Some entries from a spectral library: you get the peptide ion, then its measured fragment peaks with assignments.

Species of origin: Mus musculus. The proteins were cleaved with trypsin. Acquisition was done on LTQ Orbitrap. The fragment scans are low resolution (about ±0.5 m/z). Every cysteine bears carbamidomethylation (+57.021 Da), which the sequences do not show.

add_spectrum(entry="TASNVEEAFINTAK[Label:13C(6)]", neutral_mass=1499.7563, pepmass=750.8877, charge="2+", peak_mz=np.array([301.17,325.16,356.27,357.08,366.36,374.21,410.14,420.18,421.28,422.24,427.15,428.19,437.16,438.17,439.25,445.32,455.15,456.09,472.62,473.29,534.31,535.29,549.28,551.48,552.33,567.23,584.20,585.17,602.28,612.27,630.25,647.22,655.67,656.31,664.65,681.36,682.31,695.44,696.19,697.32,699.17,713.21,714.20,715.45,719.84,724.08,731.20,732.61,733.41,736.35,740.98,741.81,742.42,766.36,767.19,769.70,770.40,777.30,784.17,785.04,802.10,872.20,873.36,881.51,890.29,897.55,899.26,913.74,931.21,932.23,949.12,1009.56,1010.32,1011.36,1018.36,1025.59,1026.41,1027.41,1028.32,1029.35,1044.26,1045.26,1062.24,1063.20,1100.40,1126.51,1127.33,1158.20,1159.30,1176.32,1240.75,1241.51,1259.29,1277.08,1310.54,1328.13,1328.74,1330.24,1331.34,1348.40]), h=np.array([14,46,21,16,13,25,16,35,68,75,14,31,27,95,330,25,92,122,22,217,35,28,15,43,217,31,71,44,61,15,27,22,130,88,153,16,18,18,47,19,452,75,59,15,17,32,85,133,196,14,97,279,29,22,57,55,237,14,118,86,94,13,14,24,21,16,346,24,103,62,114,13,73,47,13,21,55,141,999,18,155,67,261,18,17,21,134,30,21,71,14,90,16,30,16,72,52,44,20,30]), annotation=["","y3","","","","","","","","","","","","","y4","","b5-H2O","b5-NH3","","b5","","","","","y5","","b6-H2O","","","","","","y12-H2O++","","y12++","","","","","","y6","b7-H2O","","","","","b7","","","","","parent-H2O++","","","","","y7","","b8-H2O","","b8","","","","","","y8","","b9-H2O","","b9","","y9-H2O","","","","","","y9","y9 iso1","b10-H2O","","b10","b10 iso1","","","y10","b11-H2O","","b11","","y11","","","","","","","","b13"])
Estimated confidence: firm, 99%